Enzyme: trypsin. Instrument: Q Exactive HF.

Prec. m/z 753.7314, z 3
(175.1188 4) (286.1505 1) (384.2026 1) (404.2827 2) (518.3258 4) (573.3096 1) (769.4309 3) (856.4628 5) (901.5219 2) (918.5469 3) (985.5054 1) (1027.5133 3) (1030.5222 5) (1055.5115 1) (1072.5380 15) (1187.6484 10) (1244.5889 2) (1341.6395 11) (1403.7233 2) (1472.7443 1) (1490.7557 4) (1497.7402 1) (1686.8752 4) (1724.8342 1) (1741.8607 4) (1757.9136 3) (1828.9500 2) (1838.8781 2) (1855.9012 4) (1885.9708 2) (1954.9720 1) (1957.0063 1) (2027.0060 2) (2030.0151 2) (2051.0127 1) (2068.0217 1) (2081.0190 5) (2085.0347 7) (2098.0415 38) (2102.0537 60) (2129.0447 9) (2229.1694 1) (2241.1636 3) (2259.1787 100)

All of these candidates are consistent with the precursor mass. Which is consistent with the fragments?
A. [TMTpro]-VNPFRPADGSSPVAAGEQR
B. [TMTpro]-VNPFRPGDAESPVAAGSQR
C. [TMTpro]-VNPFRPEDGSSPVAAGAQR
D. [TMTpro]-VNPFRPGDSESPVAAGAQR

Answer: D, [TMTpro]-VNPFRPGDSESPVAAGAQR.

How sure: very high
Fragment matches: y1 175.1188; y2-NH3 286.1505; b1 404.2827; b2 518.3258; y6 573.3096; y8 769.4309; y9 856.4628; b5-NH3 901.5219; b5 918.5469; y10 985.5054; y11-NH3 1055.5115; y11 1072.5380; b8 1187.6484; y13 1244.5889; y14 1341.6395; b10 1403.7233; b11-H2O 1472.7443; b11 1490.7557; y15 1497.7402; b13 1686.8752; y17-NH3 1724.8342; y17 1741.8607; b14 1757.9136; b15 1828.9500; y18-NH3 1838.8781; y18 1855.9012; b16 1885.9708; b17 1957.0063; precursor 2259.1787